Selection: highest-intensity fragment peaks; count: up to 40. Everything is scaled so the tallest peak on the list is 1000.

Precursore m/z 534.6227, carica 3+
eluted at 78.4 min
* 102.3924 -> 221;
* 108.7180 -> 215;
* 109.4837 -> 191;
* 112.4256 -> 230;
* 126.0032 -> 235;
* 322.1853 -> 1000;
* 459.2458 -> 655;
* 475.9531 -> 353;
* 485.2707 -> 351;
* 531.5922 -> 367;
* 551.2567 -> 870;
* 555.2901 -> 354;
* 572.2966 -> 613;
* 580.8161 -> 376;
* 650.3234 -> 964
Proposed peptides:
- LSIEEIPGIVNDFR, probability 90%
Formula: C72H116N18O23
Theoretical neutral mass: 1600.8461 Da
Error: +0.1 ppm
Matched intensity: 59%
From protein: 12-oxophytodienoate reductase 2 (OPR2, Q8GYB8)
Location: 155-168
Neutral mass: 1600.846 Da
Order not shown by the fragments: L1-E5, P7-I9, N11-D12, F13-R14
Peaks accounted for: y_2 = 322.1853, y_8^2 = 459.2458, y_4 = 551.2567, b_5 = 572.2966, y_5 = 650.3234

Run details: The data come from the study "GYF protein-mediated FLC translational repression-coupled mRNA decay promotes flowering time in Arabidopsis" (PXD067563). Origin (species): Arabidopsis thaliana. Sample conditions: material: seedlings; time: 1 week old; genotype: wild type; treatment: GFP-Trap pull-down; extract: GFP-Trap immunoprecipitate, on-bead digest. Proteolytic enzyme: trypsin. The spectra come from Orbitrap Eclipse, and fragmentation was by HCD.